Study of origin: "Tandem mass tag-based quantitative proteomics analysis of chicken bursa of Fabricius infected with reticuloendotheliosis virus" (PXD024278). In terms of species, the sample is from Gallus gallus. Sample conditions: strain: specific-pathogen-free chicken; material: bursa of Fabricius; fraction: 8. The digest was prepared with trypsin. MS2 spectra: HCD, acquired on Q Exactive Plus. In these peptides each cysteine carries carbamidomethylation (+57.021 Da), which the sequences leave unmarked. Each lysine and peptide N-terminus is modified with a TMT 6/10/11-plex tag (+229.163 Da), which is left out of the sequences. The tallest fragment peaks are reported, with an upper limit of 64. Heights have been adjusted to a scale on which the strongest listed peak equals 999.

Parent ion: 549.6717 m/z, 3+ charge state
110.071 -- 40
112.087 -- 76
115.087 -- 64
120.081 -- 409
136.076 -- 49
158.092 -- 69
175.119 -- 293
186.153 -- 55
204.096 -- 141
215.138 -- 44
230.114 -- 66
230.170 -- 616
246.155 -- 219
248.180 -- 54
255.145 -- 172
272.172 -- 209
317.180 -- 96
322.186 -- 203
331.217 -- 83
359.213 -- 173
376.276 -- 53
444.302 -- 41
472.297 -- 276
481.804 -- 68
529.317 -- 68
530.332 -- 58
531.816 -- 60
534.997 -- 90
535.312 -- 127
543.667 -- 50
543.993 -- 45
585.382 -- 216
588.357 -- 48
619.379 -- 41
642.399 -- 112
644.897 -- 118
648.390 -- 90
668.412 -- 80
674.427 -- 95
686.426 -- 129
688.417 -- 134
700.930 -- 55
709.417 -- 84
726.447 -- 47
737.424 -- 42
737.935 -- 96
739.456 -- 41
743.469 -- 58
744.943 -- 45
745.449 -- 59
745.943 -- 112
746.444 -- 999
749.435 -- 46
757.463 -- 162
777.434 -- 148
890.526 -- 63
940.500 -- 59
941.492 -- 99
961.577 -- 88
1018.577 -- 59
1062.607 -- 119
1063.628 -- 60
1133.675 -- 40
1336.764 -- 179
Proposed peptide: ELLTAFNKPR - 99%
Elemental formula: C70[13C]8H129N17[15N]2O19 | Theoretical neutral mass: 1645.9921 Da | Precursor error: +0.7 ppm | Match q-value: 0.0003 | Precursor neutral mass: 1645.993 Da | Order taken from the database: none
Annotation: 175.119 (y1), 272.172 (y2), 743.469 (y4), 890.526 (y5), 961.577 (y6), 1062.607 (y7), 531.816 (y7++), 588.357 (y8++), 644.897 (y9++), 359.213 (b1), 472.297 (b2), 585.382 (b3), 686.426 (b4), 757.463 (b5), 1018.577 (b7), 688.417 (b8++), 158.092 (y1-NH3), 255.145 (y2-NH3), 726.447 (y4-NH3), 668.412 (b4-H2O), 739.456 (b5-H2O), 331.217 (a1), 444.302 (a2), 543.667 (precursor-H2O+++), 543.993 (precursor-NH3+++), 215.138 (int(LT)), 619.379 (int(FNK)), 112.087 (imm R-NH3), 120.081 (imm F), 230.170 (cleaved tag)